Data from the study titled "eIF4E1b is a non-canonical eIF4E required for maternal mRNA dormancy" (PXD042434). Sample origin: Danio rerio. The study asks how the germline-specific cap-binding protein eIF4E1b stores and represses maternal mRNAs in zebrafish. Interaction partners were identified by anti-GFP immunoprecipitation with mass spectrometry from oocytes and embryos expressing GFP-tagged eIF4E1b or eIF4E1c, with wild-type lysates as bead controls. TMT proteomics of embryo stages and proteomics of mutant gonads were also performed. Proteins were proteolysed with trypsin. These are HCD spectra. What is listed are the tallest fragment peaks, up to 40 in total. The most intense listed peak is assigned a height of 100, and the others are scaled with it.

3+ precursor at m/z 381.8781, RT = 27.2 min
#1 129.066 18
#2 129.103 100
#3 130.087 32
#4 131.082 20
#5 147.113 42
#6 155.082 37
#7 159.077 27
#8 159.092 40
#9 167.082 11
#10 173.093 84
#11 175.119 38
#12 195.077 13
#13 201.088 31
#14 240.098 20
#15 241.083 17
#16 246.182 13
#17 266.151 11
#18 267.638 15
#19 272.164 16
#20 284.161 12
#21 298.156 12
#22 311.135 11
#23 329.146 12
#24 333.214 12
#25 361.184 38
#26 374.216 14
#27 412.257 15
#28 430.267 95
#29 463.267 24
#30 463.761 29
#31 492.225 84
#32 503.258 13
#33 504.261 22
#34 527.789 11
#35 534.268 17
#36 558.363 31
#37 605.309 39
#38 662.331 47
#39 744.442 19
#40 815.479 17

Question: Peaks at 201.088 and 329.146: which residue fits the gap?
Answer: The difference is 128.058, which corresponds to glutamine (Q), residue mass 128.059.

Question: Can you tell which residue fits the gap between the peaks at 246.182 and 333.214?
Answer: The separation is 87.032, consistent with serine (S) at residue mass 87.032.

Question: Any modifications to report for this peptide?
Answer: No, there is none to report.

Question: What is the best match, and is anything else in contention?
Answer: AEQAWKPSVK
Estimated probability: 0.99

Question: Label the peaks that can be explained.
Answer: {"129.103": "y1-H2O", "130.087": "y1-NH3", "147.113": "y1", "159.092": "immonium W", "173.093": "a2", "201.088": "b2", "246.182": "y2", "266.151": "internal PSV-H2O", "284.161": "internal PSV", "311.135": "b3-H2O", "329.146": "b3", "333.214": "y3", "412.257": "y4-H2O", "430.267": "y4", "463.267": "y8-H2O 2+", "463.761": "y8-NH3 2+", "527.789": "y9-H2O 2+", "558.363": "y5", "744.442": "y6", "815.479": "y7"}

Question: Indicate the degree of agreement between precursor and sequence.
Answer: We calculate m/z 381.8767, so the error is +3.5 ppm.

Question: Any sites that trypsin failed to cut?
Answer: It has none.